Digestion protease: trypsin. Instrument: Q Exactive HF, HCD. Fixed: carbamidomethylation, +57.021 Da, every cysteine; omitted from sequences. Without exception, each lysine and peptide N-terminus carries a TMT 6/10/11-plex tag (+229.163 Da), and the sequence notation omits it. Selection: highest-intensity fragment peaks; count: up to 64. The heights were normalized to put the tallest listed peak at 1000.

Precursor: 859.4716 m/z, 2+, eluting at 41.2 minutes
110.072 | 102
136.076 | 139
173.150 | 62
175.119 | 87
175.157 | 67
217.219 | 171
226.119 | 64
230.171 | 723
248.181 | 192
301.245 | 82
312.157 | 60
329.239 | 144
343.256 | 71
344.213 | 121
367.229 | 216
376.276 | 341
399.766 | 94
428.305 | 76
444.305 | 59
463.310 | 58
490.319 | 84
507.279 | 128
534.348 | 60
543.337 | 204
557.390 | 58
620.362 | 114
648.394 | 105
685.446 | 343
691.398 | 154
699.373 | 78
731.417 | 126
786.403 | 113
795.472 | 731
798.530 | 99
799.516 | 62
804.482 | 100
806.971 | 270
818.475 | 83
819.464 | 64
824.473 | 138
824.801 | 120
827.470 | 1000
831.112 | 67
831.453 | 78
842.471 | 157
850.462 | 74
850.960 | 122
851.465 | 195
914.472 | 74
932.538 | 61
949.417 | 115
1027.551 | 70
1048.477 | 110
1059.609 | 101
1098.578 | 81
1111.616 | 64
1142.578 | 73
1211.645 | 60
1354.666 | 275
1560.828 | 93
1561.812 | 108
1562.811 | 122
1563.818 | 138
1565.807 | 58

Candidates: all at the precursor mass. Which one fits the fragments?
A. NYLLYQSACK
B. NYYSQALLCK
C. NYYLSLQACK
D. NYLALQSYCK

D, sequence NYLALQSYCK.

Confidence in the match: 99%
Explained peaks:
376.276: y1
699.373: y3
786.403: y4
914.472: y5
1027.551: y6
1098.578: y7
1211.645: y8
344.213: b1
507.279: b2
620.362: b3
691.398: b4
804.482: b5
932.538: b6
850.462: prec-H2O^2
850.960: prec-NH3^2
136.076: imm(Y)
230.171: whole tag
851.465: prec-NH3^2+i